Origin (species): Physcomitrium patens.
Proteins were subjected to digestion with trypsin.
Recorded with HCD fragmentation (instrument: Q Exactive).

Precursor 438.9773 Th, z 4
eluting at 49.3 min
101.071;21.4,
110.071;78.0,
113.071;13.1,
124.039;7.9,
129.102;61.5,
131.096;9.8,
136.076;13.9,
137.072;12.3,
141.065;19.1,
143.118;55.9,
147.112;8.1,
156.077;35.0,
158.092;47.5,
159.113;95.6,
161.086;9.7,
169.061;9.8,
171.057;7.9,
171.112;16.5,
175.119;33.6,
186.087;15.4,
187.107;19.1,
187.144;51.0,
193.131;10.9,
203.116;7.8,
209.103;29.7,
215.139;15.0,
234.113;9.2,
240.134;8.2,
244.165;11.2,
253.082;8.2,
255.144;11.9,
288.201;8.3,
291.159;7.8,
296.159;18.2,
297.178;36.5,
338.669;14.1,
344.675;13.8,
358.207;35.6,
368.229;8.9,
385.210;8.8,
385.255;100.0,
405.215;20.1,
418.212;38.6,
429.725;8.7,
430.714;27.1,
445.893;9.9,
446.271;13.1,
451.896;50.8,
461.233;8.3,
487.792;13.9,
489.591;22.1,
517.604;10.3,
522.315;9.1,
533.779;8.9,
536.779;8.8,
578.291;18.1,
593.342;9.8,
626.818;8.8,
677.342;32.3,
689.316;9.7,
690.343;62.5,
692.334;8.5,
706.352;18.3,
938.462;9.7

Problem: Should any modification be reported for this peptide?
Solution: Nope.

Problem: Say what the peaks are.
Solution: 175.119: y1 +R, 288.201: y2 +I, 385.255: y3 +P, 193.131: y3++, 522.315: y4 +H, 593.342: y5 +A, 297.178: y5++, 405.215: y7++ +TD, 938.462: y8 +E, 533.779: y9++ +K, 626.818: y11++ +GE, 418.212: y11+++, 677.342: y12++ +T, 451.896: y12+++, 489.591: y13+++ +L, 186.087: b2 +NA, 368.229: y3-NH3, 169.061: b2-NH3, 158.092: a2, 110.071: Imm-H

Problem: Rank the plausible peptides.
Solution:
1. NATLTGEKETDAHPIR, high